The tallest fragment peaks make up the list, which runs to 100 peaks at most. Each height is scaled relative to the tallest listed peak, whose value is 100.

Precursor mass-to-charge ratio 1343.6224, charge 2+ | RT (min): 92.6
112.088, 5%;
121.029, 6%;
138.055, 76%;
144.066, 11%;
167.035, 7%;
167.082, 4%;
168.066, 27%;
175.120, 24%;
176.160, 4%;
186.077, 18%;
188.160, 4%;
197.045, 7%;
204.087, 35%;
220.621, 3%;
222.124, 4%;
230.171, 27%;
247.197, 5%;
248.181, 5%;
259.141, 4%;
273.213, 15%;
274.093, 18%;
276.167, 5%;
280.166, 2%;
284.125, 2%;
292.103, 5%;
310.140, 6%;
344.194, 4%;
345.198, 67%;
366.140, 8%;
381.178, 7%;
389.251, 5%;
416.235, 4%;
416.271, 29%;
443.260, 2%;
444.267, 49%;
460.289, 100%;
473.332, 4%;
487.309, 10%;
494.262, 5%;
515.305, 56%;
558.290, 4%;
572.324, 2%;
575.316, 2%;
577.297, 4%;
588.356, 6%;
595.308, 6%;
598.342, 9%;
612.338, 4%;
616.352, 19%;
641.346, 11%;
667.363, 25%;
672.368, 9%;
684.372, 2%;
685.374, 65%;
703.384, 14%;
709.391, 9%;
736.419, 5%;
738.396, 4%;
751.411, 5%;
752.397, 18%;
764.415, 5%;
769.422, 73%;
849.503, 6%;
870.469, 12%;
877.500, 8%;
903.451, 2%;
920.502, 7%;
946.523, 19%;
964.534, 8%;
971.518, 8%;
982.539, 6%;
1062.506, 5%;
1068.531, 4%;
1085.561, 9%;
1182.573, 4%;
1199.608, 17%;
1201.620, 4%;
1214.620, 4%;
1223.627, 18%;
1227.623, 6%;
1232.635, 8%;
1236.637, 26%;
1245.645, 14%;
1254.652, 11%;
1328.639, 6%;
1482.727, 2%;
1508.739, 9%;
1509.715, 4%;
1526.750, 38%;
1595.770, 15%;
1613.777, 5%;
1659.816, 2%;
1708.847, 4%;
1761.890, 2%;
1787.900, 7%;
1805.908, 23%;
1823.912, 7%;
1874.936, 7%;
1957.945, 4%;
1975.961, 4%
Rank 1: (tmt)-DVATS(ph)PIS(ph)PTENNTTPPDALTR, 99%
Modifications: a TMT 6/10/11-plex tag on the N-terminus, phosphorylation on S5 and phosphorylation on S8; Error: +6.1 ppm; Backbone bonds with an ion: 17 of 21; Protein: Serine/threonine-protein kinase PAK 1 (Pak1, O88643); Residues: 216-237; Order not fixed by the main ion series: S5-S8, P9-T10
Assigned peaks:
* 112.088 = immonium R-NH3
* 175.120 = y1
* 230.171 = cleaved tag
* 259.141 = y2-NH3
* 276.167 = y2
* 284.125 = internal PDA
* 310.140 = internal PPD
* 345.198 = b1
* 381.178 = internal PPDA
* 389.251 = y3
* 416.271 = a2
* 443.260 = y4-NH3
* 444.267 = b2
* 460.289 = y4
* 487.309 = a3
* 494.262 = internal PPDAL
* 515.305 = b3
* 558.290 = y5-NH3
* 575.316 = y5
* 588.356 = a4
* 595.308 = internal PPDALT
* 598.342 = b4-H2O
* 616.352 = b4
* 672.368 = y6
* 685.374 = b5-H3PO4
* 751.411 = y7-H2O
* 752.397 = y7-NH3
* 769.422 = y7
* 870.469 = y8
* 903.451 = y17-H3PO4 2+
* 971.518 = y9
* 1062.506 = b8-H3PO4
* 1068.531 = y10-NH3
* 1085.561 = y10
* 1182.573 = y11-NH3
* 1199.608 = y11
* 1328.639 = y12
* 1508.739 = y14-H2O
* 1509.715 = y14-NH3
* 1526.750 = y14
* 1595.770 = y15-H3PO4
* 1708.847 = y16-H3PO4
* 1805.908 = y17-H3PO4

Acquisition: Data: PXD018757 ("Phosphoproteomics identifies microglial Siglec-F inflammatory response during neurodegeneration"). This one is from Mus musculus. Enzymatic digestion was performed using trypsin. Ions fragmented via HCD.